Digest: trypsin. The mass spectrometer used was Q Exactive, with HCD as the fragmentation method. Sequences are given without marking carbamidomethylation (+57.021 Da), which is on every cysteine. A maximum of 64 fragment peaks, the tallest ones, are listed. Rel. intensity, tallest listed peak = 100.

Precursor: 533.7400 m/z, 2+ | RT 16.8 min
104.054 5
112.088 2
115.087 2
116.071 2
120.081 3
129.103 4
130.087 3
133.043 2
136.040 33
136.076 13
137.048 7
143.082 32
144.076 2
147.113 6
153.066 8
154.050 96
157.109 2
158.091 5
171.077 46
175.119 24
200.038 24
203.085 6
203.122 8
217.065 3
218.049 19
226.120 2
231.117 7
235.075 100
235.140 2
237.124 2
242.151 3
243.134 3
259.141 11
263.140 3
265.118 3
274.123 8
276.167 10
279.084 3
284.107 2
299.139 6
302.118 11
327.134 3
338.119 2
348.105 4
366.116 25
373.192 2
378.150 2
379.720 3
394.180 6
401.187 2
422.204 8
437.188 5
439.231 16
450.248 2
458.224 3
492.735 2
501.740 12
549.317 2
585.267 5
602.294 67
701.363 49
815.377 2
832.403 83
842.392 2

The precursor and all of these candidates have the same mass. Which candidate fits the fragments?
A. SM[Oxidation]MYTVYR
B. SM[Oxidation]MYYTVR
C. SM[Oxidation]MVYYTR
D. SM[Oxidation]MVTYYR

(C)
b and y ions with a match: 5 for A, 5 for B, 8 for C and 6 for D.

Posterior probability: 0.99
Identified fragments: Imm-M = 104.054; Imm-R-NH3 = 112.088; Imm-Y = 136.076; y1-H2O = 157.109; y1-NH3 = 158.091; b2-CH4SO = 171.077; y1 = 175.119; internal-MV-CO = 203.122; b2-H2O = 217.065; internal-MV = 231.117; b2 = 235.075; internal-YT-CO = 237.124; y2-NH3 = 259.141; internal-VY = 263.140; internal-YT = 265.118; y2 = 276.167; internal-M[Oxidation]M = 279.084; internal-YY-CO = 299.139; b3-CH4SO = 302.118; internal-YY = 327.134; a3 = 338.119; b3-H2O = 348.105; b3 = 366.116; internal-M[Oxidation]MV = 378.150; internal-MVY = 394.180; b4-CH4SO = 401.187; y3-NH3 = 422.204; y3 = 439.231; parent-CH4SO++ = 501.740; y4-NH3 = 585.267; y4 = 602.294; y5 = 701.363; y6-NH3 = 815.377; y6 = 832.403